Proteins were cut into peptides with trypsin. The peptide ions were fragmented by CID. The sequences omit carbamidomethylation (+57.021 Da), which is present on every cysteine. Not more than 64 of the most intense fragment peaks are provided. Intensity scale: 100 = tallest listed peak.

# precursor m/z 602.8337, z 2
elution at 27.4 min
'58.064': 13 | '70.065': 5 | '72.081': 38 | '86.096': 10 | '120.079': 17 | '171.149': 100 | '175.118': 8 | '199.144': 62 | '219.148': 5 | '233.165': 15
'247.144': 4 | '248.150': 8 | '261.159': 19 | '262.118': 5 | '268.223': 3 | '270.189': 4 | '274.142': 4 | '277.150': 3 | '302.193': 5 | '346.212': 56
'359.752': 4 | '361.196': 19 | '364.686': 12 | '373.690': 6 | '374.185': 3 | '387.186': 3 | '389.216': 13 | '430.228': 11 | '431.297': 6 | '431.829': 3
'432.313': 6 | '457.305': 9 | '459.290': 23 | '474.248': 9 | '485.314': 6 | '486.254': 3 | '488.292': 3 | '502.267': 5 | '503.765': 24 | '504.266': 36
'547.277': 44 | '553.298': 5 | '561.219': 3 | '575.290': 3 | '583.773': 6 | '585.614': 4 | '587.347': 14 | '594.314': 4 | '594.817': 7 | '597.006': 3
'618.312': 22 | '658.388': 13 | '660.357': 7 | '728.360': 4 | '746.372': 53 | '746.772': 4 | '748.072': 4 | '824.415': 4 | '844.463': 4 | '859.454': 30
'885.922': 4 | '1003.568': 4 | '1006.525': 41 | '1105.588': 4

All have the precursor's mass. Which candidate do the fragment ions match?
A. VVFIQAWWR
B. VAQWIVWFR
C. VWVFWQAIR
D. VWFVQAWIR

Answer: A (VVFIQAWWR). The b and y ions that match come to 18 for A, 3 for B, 3 for C and 4 for D.

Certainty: 99%
Annotation: [(72.081, "immonium V"), (86.096, "immonium L/I"), (120.079, "immonium F"), (171.149, "a2"), (175.118, "y1"), (199.144, "b2"), (219.148, "int. VF-28"), (233.165, "int. FI-28"), (247.144, "int. VF"), (261.159, "int. FI"), (346.212, "b3"), (361.196, "y2"), (373.690, "y5^2+"), (389.216, "int. FIQ"), (430.228, "y6^2+"), (431.297, "a4"), (459.290, "b4"), (503.765, "y7^2+"), (547.277, "y3"), (553.298, "y8^2+"), (587.347, "b5"), (594.314, "precursor-17^2+"), (618.312, "y4"), (658.388, "b6"), (746.372, "y5"), (844.463, "b7"), (859.454, "y6"), (1006.525, "y7"), (1105.588, "y8")]